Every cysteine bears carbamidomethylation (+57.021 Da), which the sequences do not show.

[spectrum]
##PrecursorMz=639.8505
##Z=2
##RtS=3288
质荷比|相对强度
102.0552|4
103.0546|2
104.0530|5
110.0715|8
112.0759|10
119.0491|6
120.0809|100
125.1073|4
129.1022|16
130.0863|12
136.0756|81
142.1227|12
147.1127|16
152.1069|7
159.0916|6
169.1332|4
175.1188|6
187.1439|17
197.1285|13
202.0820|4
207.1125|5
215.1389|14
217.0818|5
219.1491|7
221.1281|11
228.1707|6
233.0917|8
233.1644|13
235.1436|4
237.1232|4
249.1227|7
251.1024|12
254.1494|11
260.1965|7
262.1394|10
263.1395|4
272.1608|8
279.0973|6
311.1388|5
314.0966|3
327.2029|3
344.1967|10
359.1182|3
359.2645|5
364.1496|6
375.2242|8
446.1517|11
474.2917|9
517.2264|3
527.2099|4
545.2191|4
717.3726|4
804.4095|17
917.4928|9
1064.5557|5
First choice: LTFLSNEDVLK
Confidence in the match: high
Chemical formula: C58H95N13O19 | Calculated monoisotopic mass: 1277.6867 Da | Share of listed intensity explained: 50% | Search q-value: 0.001 | From protein: Cardiomyopathy-associated protein 5 (Cmya5, Q70KF4) | Residues: 2063-2073 | Protein's organism: Mus musculus | Precursor neutral mass: 1277.686 Da | Order not shown by the fragments: L1-T2, N6-E7
Interpreted peaks: 147.1127 is y1, 260.1965 is y2, 359.2645 is y3, 474.2917 is y4, 717.3726 is y6, 804.4095 is y7, 917.4928 is y8, 1064.5557 is y9, 215.1389 is b2, 129.1022 is y1-H2O, 130.0863 is y1-NH3, 197.1285 is b2-H2O, 344.1967 is b3-H2O, 187.1439 is a2, 202.0820 is SN internal, 221.1281 is TF-CO internal, 249.1227 is TF internal, 359.1182 is NED internal, 446.1517 is SNED internal, 102.0552 is immonium E, 120.0809 is immonium F

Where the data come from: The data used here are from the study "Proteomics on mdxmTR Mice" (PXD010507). Species: Mus musculus. Sample conditions: strain: mdxmTR; material: skeletal muscle. Cleavage enzyme: trypsin. These spectra were measured on Q Exactive.